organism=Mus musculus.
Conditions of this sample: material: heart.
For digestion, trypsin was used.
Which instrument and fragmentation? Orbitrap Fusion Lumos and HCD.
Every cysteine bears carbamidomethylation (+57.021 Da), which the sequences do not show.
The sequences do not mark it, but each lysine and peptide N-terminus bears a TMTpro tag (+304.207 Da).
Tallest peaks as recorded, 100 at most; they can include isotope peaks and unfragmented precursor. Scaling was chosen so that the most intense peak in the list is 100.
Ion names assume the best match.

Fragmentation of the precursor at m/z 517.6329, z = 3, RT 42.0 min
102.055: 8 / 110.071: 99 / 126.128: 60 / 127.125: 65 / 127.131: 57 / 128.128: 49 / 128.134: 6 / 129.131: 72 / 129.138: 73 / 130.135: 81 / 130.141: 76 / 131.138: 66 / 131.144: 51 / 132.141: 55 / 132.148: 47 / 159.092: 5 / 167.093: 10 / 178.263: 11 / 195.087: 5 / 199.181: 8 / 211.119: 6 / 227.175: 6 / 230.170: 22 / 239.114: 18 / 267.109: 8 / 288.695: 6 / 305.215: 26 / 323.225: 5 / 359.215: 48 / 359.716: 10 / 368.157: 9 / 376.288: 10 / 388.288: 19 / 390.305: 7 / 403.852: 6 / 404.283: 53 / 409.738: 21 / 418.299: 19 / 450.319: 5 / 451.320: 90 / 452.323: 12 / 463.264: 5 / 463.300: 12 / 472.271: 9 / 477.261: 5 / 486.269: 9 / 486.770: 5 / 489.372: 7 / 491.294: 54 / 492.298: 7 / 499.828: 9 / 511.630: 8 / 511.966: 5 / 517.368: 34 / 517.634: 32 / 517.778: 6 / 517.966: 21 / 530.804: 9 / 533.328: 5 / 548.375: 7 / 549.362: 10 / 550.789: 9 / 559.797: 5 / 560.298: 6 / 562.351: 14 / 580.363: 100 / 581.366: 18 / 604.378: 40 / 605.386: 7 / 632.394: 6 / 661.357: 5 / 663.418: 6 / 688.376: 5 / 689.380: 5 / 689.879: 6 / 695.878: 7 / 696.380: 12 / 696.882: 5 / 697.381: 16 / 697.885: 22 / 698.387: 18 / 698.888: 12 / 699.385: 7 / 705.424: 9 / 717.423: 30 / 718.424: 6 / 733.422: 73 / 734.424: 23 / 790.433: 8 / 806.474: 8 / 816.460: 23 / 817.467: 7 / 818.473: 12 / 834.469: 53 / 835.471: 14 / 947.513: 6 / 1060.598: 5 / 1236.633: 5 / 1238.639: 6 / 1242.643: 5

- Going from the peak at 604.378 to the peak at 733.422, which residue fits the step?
  Gap: 129.044 | Match: glutamate (E) | Residue mass: 129.043

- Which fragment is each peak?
  y1 = 451.320, y2 = 580.363, y3 = 717.423, y3(2+) = 359.215, y4 = 818.473, y4(2+) = 409.738, y5 = 947.513, y6 = 1060.598, y6(2+) = 530.804, b1 = 491.294, b2 = 604.378, b3 = 733.422, b4 = 834.469, b5(2+) = 486.269, b6(2+) = 550.789, y2-18 = 562.351, b4-18 = 816.460, b5-18(2+) = 477.261, a1 = 463.300, a3 = 705.424, a4 = 806.474, p-18(3+) = 511.630, p(3+) = 517.634, int. TH-28 = 211.119, int. TH = 239.114, int. HE = 267.109, int. ETH = 368.157, E immonium = 102.055, H immonium = 110.071, W immonium = 159.092, intact tag = 305.215, reporter ion = 126.128, reporter ion = 127.125, reporter ion = 127.131, reporter ion = 128.128, reporter ion = 128.134, reporter ion = 129.131, reporter ion = 129.138, reporter ion = 130.135, reporter ion = 130.141, reporter ion = 131.138, reporter ion = 131.144, reporter ion = 132.141, reporter ion = 132.148, y3(2+) 13C = 359.716, y1 13C = 452.323, b5(2+) 13C = 486.770, b1 13C = 492.298, p-18(3+) 13C = 511.966, p(3+) 13C = 517.966, y2 13C = 581.366, b2 13C = 605.386, y3 13C = 718.424, b3 13C = 734.424, b4-18 13C = 817.467, b4 13C = 835.471

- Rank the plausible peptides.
  WLETHEK [high]

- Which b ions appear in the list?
  b1, b2, b3, b4, b5 and b6.

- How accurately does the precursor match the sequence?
  m/z (calc) = 517.6323; error = +1.2 ppm.

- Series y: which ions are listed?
  y1, y2, y3, y4, y5 and y6.